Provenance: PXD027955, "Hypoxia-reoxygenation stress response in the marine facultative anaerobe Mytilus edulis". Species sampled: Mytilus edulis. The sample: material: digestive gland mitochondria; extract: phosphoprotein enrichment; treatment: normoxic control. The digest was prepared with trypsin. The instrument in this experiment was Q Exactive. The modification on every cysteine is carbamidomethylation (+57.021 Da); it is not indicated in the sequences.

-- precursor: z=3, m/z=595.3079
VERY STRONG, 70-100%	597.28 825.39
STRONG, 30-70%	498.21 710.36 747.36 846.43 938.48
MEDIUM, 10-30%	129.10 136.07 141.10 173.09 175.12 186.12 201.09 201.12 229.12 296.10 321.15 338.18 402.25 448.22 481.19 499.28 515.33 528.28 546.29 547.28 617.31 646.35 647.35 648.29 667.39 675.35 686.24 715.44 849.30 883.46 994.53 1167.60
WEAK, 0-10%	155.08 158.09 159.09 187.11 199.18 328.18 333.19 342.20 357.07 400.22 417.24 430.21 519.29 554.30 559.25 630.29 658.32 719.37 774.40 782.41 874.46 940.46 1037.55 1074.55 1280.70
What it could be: {"AEFGKDVVIDLVCYR": "99%"}
PTMs: only the fixed ones
Calculated mass: 1782.8975 Da
Precursor mass error: +2.5 ppm
Intensity explained: 64%
Bonds covered: 10 of 14
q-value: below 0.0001
Protein: oxoglutarate dehydrogenase (succinyl-transferring) (MEDL_47223, A0A8S3TLU8)
Protein's organism: Mytilus edulis
Assigned peaks: 825.39 [y6] | 597.28 [y4] | 498.21 [y3] | 710.36 [y5] | 747.36 [b7] | 938.48 [y7] | 846.43 [b8] | 136.07 [imm(Y)] | 175.12 [y1] | 648.29 [b6] | 173.09 [a2] | 201.12 [internal ID-CO] | 481.19 [y3-NH3] | 229.12 [internal ID] | 201.09 [b2] | 338.18 [y2] | 617.31 [y10-H2O++] | 448.22 [internal FGKD] | 186.12 [internal GK] | 321.15 [y2-NH3] | 719.37 [a7] | 1074.55 [b10] | 328.18 [internal VID] | 342.20 [internal IDL] | 1037.55 [y8] | 333.19 [internal FGK] | 400.22 [internal GKDV] | 630.29 [b6-H2O] | 158.09 [y1-NH3]